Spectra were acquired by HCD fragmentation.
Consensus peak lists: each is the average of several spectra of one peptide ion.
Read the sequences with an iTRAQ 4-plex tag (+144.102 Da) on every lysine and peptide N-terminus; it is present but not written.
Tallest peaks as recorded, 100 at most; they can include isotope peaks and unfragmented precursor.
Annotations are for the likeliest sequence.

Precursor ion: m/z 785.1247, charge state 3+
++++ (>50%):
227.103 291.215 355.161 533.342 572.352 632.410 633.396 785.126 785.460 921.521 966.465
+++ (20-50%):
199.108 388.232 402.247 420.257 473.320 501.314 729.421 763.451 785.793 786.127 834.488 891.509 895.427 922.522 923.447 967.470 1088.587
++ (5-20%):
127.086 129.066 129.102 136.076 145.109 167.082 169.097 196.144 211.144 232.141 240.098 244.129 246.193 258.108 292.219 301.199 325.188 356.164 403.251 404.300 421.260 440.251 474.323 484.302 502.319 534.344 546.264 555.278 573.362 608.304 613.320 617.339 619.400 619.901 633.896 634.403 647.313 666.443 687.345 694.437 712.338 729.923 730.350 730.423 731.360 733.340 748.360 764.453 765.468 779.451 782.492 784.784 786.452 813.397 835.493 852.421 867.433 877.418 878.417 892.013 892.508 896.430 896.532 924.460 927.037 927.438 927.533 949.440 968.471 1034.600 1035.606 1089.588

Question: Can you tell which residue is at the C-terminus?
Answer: R = arginine.

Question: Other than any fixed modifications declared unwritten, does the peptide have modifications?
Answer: Modifications to report: none.

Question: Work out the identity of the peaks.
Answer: y6 (617.34), y10 (1088.59), y12(2+) (729.42), y15(2+) (891.51), y16(2+) (927.04), b1 (232.14), b3 (388.23), b4 (501.31), b5 (572.35), b7 (782.49), b8 (896.53), b10(2+) (633.40), a4 (473.32), prec-17(3+) (779.45), prec(3+) (785.13), internal PLN (325.19), internal NPK (484.30), internal PLNPK (694.44), tag ion (145.11), a4 M+1 (474.32), b4 M+1 (502.32), b5 M+1 (573.36), b10(2+) M+1 (633.90), b10(2+) M+2 (634.40), y12(2+) M+1 (729.92), y12(2+) M+2 (730.42), prec(3+) M+1 (785.46), prec(3+) M+2 (785.79), prec(3+) M+3 (786.13), y15(2+) M+1 (892.01), y15(2+) M+2 (892.51), y16(2+) M+1 (927.53), y10 M+1 (1089.59)

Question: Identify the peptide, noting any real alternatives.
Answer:
  SVGIAPLNPKPFLNSLAGNR | 99%

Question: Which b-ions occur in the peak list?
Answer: b1, b3, b4, b5, b7, b8 and b10.

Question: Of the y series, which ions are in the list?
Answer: y6, y10, y12, y15 and y16.

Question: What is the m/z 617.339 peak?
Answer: The peak at m/z 617.339 belongs to y6, i.e. the last 6 residues (SLAGNR), charge 1+.